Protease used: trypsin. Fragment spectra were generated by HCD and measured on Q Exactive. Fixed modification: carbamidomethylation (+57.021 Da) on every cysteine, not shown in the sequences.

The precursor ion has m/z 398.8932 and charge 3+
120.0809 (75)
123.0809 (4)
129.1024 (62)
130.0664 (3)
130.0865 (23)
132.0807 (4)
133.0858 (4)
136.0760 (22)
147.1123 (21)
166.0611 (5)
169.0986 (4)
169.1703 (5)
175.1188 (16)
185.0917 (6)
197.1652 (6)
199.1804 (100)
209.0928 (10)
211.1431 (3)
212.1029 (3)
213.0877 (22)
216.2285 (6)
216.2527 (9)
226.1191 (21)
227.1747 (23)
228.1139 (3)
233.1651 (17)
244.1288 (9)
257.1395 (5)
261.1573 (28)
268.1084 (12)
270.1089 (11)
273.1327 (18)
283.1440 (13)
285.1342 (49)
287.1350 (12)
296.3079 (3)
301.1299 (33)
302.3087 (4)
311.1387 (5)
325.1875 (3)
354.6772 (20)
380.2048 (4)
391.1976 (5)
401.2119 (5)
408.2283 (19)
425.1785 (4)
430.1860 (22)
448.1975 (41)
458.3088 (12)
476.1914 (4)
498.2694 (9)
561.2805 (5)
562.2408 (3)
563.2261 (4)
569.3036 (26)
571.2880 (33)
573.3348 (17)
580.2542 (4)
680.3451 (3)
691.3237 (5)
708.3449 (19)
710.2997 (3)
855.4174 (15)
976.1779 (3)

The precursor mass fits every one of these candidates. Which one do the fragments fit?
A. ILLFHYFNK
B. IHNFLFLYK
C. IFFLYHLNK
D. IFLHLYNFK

It's A: ILLFHYFNK. Matching b and y ions: 8 for A, 1 for B, 3 for C and 4 for D.

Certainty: 99%
Explained peaks: 120.0809 (Imm-F), 129.1024 (y1-H2O+), 130.0865 (y1-NH3+), 136.0760 (Imm-Y), 147.1123 (y1+), 199.1804 (a2+), 227.1747 (b2+), 244.1288 (y2-NH3+), 257.1395 (internal FH-CO), 261.1573 (y2+), 273.1327 (internal HY-CO), 283.1440 (internal YF-CO), 285.1342 (internal FH), 301.1299 (internal HY), 311.1387 (internal YF), 354.6772 (y5++), 391.1976 (y3-NH3+), 408.2283 (y3+), 448.1975 (internal FHY), 561.2805 (internal LFHY), 562.2408 (internal HYFN), 571.2880 (y4+), 691.3237 (y5-NH3+), 708.3449 (y5+), 855.4174 (y6+)